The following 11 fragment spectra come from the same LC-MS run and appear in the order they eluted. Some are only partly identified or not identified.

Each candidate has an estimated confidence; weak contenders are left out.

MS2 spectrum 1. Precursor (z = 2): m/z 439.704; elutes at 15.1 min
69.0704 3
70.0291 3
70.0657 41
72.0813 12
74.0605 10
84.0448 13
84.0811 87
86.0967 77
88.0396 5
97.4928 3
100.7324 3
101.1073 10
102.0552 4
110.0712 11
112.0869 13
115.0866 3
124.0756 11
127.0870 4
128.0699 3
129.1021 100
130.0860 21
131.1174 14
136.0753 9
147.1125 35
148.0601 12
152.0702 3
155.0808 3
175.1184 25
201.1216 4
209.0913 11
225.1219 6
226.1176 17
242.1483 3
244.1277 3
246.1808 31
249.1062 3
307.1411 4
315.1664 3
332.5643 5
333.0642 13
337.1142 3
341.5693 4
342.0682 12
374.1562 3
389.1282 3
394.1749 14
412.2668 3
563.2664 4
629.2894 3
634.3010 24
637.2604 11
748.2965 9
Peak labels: nothing assigned
First choice: no reliable match
Neutral mass: 877.393 Da

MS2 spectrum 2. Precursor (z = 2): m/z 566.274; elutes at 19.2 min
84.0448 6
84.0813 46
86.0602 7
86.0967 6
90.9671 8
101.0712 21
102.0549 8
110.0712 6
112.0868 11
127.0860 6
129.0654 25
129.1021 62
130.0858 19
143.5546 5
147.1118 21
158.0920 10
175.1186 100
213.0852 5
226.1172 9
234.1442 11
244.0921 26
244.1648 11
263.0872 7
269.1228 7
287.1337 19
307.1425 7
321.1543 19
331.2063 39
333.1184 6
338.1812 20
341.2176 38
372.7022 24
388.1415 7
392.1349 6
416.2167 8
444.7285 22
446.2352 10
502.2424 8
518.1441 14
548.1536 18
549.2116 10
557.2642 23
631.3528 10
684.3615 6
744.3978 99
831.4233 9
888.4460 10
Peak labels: nothing assigned
First choice: unidentified
Neutral mass: 1130.533 Da

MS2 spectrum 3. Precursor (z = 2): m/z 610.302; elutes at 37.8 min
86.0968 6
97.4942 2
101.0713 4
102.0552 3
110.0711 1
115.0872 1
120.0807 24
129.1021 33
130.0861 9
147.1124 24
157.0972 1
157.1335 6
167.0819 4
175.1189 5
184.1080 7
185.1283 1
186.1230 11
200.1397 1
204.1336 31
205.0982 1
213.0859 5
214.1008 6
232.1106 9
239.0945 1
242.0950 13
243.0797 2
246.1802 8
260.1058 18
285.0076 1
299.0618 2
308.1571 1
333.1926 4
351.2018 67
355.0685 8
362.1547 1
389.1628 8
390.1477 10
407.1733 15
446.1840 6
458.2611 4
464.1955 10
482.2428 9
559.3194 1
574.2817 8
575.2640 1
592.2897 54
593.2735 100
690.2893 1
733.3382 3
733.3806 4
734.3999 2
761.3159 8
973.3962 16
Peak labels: nothing assigned
First choice: no confident match
Neutral mass: 1218.589 Da

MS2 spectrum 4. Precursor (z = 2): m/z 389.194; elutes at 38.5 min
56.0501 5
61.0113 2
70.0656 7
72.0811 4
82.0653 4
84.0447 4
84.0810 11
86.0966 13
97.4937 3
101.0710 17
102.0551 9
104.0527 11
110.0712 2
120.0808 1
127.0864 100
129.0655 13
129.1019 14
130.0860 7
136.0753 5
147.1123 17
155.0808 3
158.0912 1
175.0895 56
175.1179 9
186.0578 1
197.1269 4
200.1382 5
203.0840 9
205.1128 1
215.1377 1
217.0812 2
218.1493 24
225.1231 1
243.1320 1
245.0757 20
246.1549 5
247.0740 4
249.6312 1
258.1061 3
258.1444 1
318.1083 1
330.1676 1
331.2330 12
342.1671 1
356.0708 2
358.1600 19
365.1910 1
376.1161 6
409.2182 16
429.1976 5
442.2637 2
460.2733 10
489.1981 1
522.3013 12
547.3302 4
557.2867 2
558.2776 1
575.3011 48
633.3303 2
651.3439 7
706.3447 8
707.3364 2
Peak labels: y1+ +K at 147.11, y2+ +A at 218.15, y3+ +I at 331.23, y4+ +E at 460.27, y5+ +D at 575.30, b2+ +MA at 203.08, b3+ +D at 318.11, y1-H2O+ at 129.10, y1-NH3+ at 130.09, y2-H2O+ at 200.14, y4-H2O+ at 442.26, y5-H2O+ at 557.29, y5-NH3+ at 558.28, a2+ at 175.09, internal DEI at 358.16, internal ADEI at 429.20, immonium E-H2O at 84.04, immonium K-NH3 at 84.08, immonium L/I at 86.10, immonium E at 102.06, immonium M at 104.05
First choice: MADEIAK - 0.80
Neutral mass: 776.373 Da

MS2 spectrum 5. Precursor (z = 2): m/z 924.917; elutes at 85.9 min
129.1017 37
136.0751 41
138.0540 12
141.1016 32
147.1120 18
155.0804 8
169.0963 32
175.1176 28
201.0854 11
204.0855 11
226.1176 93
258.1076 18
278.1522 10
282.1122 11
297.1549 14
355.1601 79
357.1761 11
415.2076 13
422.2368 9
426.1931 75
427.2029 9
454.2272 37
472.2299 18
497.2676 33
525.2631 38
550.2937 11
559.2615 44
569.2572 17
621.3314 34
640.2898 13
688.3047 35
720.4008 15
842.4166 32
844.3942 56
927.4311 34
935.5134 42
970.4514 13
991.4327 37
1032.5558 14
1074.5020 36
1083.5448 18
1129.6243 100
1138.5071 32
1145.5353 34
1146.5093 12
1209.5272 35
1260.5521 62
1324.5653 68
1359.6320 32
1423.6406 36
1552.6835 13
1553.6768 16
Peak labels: y1+ +K at 147.11, y2+ +M at 278.15, y3+ +H at 415.21, y4+ +G at 472.23, y5+ +S at 559.26, y6+ +E at 688.30, y8+ +GV at 844.39, y9+ +M(+15.99) at 991.43, y10+ +F at 1138.51, y11+ +A at 1209.53, y12+ +D at 1324.57, y13+ +V at 1423.64, y14+ +E at 1552.68, b2+ +AP at 169.10, b3+ +Q at 297.15, b4+ +E at 426.19, b5+ +V at 525.26, b6+ +D at 640.29, y1-H2O+ at 129.10, y9-CH4SO+ at 927.43, y10-CH4SO+ at 1074.50, y11-CH4SO+ at 1145.54, y13-CH4SO+ at 1359.63, b15-H2O+ at 1553.68, a2+ at 141.10, a5+ at 497.27, internal PQ at 226.12, internal QE at 258.11, internal PQE at 355.16, internal QEV at 357.18, internal PQEV at 454.23, internal PQEVD at 569.26
First choice: APQEVDAFM(+15.99)GVESGHMK - 0.99
Mods: oxidation on M9; Theoretical neutral mass: 1847.8182 Da; Neutral mass: 1847.819 Da

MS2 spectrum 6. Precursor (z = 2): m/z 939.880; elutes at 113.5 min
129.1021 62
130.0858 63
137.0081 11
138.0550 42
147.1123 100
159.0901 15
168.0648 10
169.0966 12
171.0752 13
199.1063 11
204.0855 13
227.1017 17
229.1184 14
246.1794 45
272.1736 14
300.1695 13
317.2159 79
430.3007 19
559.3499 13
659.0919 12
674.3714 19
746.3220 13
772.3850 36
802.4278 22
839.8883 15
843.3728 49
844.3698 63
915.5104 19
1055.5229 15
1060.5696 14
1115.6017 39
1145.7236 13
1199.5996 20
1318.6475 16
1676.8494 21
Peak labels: nothing assigned
First choice: unassigned
Neutral mass: 1877.745 Da

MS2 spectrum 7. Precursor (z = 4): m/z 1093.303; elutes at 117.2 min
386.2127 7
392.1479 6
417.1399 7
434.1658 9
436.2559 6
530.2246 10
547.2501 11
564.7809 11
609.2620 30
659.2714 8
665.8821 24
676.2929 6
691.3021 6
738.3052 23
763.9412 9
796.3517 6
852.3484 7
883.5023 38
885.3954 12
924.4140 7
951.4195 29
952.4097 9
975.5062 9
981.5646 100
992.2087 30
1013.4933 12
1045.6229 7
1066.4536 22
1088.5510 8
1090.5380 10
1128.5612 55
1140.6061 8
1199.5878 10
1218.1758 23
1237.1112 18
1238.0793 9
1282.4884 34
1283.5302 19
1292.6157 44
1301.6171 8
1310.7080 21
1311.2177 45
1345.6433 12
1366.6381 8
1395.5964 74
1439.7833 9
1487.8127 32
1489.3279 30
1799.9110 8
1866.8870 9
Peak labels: nothing assigned
First choice: no reliable match
Neutral mass: 4369.183 Da

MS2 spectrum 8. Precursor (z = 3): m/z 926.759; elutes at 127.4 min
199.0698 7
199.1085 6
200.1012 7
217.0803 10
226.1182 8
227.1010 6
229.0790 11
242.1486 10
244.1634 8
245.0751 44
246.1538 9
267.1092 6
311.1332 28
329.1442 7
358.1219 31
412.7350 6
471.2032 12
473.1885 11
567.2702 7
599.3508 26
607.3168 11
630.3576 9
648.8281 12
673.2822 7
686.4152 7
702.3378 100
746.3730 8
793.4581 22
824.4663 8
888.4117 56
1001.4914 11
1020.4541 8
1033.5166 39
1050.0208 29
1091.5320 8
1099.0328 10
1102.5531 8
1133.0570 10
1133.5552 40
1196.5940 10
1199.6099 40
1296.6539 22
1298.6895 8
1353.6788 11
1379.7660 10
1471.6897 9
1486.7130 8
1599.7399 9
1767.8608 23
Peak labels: y2+ +AR at 246.15, y6+ at 702.34, y7+ +W at 888.41, y8+ +L at 1001.49, y9+ +T at 1102.55, y10+ +P at 1199.61, y11+ +P at 1296.65, y11++ at 648.83, y12+ +G at 1353.68, y16+ at 1767.86, y19++ +PPH at 1050.02, b3+ +EAQ at 329.14, y21-H3PO4++ at 1133.06, b3-H2O+ at 311.13, internal PT at 199.11, internal AQ at 200.10, internal PE at 227.10
First choice: EAQSPS(+79.97)PPHPVSMGPPTLWPETEAR - 0.85; else EAQS(+79.97)PSPPHPVSMGPPTLWPETEAR - 0.15
The fragments leave the site open.
Mods: phosphorylation on S6; Theoretical neutral mass: 2777.2520 Da; Neutral mass: 2777.255 Da

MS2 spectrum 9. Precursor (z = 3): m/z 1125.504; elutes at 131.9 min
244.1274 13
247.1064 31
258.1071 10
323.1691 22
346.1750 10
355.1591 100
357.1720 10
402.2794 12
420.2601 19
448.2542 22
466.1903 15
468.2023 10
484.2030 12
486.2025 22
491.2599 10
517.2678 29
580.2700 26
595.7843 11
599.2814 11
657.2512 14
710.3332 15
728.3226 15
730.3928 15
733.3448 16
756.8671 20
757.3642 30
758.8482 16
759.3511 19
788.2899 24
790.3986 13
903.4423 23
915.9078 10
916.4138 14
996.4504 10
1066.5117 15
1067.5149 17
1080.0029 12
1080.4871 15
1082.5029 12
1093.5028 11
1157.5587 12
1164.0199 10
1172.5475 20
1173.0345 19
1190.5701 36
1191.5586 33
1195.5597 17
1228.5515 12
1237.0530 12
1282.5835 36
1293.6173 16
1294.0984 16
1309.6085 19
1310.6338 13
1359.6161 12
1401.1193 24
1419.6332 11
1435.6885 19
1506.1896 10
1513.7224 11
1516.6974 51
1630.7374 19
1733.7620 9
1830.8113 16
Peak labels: nothing assigned
First choice: unidentified
Neutral mass: 3373.490 Da

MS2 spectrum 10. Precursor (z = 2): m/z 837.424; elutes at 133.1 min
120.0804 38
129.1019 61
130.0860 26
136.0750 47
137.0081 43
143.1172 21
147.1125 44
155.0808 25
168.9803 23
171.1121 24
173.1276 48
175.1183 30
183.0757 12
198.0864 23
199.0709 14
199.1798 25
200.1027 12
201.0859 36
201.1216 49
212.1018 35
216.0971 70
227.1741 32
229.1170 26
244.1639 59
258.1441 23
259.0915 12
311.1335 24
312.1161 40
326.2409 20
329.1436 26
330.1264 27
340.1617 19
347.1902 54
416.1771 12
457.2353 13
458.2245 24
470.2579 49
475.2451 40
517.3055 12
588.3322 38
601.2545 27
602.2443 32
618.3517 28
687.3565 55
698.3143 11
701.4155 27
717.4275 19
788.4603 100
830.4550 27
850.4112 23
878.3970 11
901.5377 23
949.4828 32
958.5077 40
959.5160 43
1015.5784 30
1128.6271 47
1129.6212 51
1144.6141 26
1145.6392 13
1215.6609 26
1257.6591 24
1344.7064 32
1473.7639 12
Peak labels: nothing assigned
First choice: no peptide assigned
Neutral mass: 1672.833 Da

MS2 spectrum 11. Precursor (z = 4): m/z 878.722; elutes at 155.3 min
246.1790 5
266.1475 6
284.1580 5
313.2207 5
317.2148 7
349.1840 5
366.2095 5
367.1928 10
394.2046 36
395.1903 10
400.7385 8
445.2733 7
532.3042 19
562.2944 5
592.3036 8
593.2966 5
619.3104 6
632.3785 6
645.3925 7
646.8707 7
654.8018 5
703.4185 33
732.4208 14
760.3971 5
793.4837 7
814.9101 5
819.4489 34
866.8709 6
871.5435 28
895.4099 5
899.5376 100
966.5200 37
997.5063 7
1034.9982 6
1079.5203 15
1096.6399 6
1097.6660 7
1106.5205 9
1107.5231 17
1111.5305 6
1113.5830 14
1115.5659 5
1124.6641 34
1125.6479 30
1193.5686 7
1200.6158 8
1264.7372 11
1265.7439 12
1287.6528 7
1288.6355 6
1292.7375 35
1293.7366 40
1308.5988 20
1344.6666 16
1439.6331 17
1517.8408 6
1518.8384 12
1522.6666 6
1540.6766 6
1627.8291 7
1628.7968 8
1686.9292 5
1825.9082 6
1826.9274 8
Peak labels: nothing assigned
First choice: none found
Neutral mass: 3510.859 Da

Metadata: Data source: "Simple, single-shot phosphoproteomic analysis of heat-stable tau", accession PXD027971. Species listed for the study: Macaca mulatta and Rattus norvegicus. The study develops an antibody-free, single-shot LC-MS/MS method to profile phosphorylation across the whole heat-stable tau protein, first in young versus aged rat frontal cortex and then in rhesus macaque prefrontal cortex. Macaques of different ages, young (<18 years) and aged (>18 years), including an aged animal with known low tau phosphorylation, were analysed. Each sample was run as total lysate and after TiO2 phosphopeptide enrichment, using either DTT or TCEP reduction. The sample: material: dorsolateral prefrontal cortex; time: 15.5 years of age; age group: young; extract: heat-stable fraction, total lysate (unenriched). Digestion: trypsin. Tandem mass spectra were obtained on Q Exactive.